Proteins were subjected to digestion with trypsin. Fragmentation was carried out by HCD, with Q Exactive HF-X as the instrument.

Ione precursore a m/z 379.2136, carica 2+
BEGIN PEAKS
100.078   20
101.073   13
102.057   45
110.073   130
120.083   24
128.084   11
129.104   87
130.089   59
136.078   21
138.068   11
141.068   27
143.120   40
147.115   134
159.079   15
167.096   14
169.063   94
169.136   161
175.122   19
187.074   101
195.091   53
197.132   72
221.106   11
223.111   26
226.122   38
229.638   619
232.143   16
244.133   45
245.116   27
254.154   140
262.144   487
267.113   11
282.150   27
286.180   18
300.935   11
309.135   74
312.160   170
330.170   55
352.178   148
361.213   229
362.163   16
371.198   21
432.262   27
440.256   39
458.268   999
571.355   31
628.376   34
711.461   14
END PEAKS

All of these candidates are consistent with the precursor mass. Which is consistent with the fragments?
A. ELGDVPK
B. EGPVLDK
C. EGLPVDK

Which one? C, EGLPVDK. Tally of matched b and y ions: 4 for A, 6 for B and 9 for C.

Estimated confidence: 0.99
Assignments:
  147.115 y1
  262.144 y2
  361.213 y3
  458.268 y4
  229.638 y4^2
  571.355 y5
  286.180 y5^2
  628.376 y6
  187.074 b2
  129.104 y1-H2O
  130.089 y1-NH3
  244.133 y2-H2O
  245.116 y2-NH3
  440.256 y4-H2O
  169.063 b2-H2O
  282.150 b3-H2O
  102.057 a1
  159.079 a2
  169.136 internal-PV-CO
  197.132 internal-PV
  312.160 internal-PVD